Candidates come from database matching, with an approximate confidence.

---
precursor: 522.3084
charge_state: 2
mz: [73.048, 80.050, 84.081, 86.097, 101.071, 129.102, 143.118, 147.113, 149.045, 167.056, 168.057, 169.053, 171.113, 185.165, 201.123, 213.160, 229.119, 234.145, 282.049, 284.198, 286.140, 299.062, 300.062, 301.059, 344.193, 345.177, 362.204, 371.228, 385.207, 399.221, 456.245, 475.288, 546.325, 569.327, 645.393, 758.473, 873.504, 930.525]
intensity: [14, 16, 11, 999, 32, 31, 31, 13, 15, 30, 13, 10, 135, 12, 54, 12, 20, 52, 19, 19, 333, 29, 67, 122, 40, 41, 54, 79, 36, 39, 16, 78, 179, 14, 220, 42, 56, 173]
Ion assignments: 84.08 is immonium K-NH3, 86.10 is immonium L/I, 101.07 is immonium Q, 129.10 is y1-H2O+, 143.12 is a2+, 147.11 is y1+, 171.11 is b2+, 185.17 is internal-IV-CO, 201.12 is internal-DI-CO, 213.16 is internal-IV, 229.12 is internal-DI, 234.15 is y2+, 284.20 is internal-IVA, 286.14 is b3+, 344.19 is y3-H2O+, 345.18 is y3-NH3+, 362.20 is y3+, 371.23 is y7-NH3++, 385.21 is internal-GDIV, 399.22 is b4+, 475.29 is y4+, 546.33 is y5+, 569.33 is b6+, 645.39 is y6+, 758.47 is y7+, 873.50 is y8+, 930.53 is y9+
Proposed sequence: IGDIVALQSK (firm, 99%)
Modifications: none | Error: -0.0 ppm | Matched intensity: 89% | Cleavages seen: 9 of 9 | Organism: Nitrososphaera viennensis | Measured neutral mass: 1042.602 Da | Order not fixed by the main ion series: none

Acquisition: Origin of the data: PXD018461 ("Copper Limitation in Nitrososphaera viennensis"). The sample comes from Nitrososphaera viennensis EN76. Experimental condition: strain: EN76; material: cells; treatment: copper limitation (TETA chelator); time: 13 days; extract: TRIzol protein extract. Digestion enzyme: trypsin. Measured on Q Exactive Plus. Fragments with a clear isotope pattern were recalculated as singly charged ions.